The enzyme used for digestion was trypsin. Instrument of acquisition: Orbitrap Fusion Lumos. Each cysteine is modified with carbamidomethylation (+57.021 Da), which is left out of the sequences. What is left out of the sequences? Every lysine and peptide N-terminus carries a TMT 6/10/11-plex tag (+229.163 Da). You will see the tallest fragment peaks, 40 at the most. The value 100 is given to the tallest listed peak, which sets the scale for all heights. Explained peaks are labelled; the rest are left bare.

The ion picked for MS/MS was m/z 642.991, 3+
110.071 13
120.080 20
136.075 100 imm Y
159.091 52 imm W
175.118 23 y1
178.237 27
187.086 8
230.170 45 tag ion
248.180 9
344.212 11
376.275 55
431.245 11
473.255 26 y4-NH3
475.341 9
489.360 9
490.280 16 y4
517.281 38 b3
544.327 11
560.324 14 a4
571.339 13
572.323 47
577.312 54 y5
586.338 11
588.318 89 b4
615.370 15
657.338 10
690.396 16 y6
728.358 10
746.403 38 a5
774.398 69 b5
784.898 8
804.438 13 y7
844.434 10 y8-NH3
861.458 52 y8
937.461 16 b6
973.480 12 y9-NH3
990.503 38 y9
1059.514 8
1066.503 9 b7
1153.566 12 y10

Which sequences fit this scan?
{"TGEAWYEGNLSAMLR": "99%"}

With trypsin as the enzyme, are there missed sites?
None present.

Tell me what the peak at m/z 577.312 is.
The signal at m/z 577.312 corresponds to y5, namely the last 5 residues (SAMLR), charge 1+.

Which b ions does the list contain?
b3, b4, b5, b6 and b7.